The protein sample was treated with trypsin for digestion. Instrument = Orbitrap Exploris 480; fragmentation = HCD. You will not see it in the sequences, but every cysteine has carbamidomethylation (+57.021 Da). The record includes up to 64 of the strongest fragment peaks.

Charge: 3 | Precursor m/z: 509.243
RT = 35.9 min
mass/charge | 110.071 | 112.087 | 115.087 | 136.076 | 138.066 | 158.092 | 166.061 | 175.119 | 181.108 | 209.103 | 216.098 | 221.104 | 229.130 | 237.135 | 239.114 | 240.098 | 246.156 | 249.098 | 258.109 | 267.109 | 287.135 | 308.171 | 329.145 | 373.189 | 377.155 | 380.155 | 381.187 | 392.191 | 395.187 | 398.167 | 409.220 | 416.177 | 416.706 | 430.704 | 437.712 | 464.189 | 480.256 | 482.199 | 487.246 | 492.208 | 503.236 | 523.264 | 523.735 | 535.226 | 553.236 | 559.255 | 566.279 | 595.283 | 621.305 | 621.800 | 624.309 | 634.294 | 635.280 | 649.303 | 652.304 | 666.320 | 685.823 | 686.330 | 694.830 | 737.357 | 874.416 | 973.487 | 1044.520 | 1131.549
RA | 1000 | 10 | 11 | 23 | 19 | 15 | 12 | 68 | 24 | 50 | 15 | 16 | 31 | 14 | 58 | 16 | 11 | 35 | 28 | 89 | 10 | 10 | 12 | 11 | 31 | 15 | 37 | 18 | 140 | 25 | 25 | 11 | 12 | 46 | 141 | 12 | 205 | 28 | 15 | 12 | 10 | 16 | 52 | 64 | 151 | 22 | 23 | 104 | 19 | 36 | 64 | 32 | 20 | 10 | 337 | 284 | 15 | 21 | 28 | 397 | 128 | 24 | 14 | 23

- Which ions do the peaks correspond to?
  110.071 imm. H, 112.087 imm. R-NH3, 136.076 imm. Y, 158.092 y1-NH3, 175.119 y1, 181.108 int(HA-CO), 209.103 int(HA), 216.098 int(QS), 229.130 y2-NH3, 237.135 int(VH), 239.114 a2, 240.098 int(EQ-H2O), 246.156 y2, 249.098 b2-H2O, 258.109 int(EQ), 267.109 b2, 287.135 int(QSA), 308.171 int(AVH), 329.145 int(AADA), 377.155 b3-H2O, 392.191 y3-NH3, 395.187 b7++, 409.220 y3, 416.177 int(EQSA), 430.704 b8++, 437.712 y8++, 464.189 b4-H2O, 480.256 y4, 482.199 b4, 487.246 y9++, 503.236 parent-H2O+++, 523.735 b10++, 535.226 b5-H2O, 553.236 b5, 559.255 b11++, 566.279 y11++, 595.283 y5, 621.305 y12-H2O++, 621.800 y12-NH3++, 624.309 a6, 634.294 b6-H2O, 635.280 b6-NH3, 652.304 b6, 666.320 y6, 685.823 y13-H2O++, 686.330 y13-H2O++ 13C, 694.830 y13++, 737.357 y7, 874.416 y8, 973.487 y9, 1044.520 y10, 1131.549 y11

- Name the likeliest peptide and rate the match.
  HEQSAVHAADAYAR (confidence 0.99)

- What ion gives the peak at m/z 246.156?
  m/z 246.156 is assigned as y2, that is, the last 2 residues (AR), charge 1+.

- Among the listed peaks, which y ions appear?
  y1, y2, y3, y4, y5, y6, y7, y8, y9, y10, y11 and y13.

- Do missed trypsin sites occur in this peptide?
  Missed cleavages: none.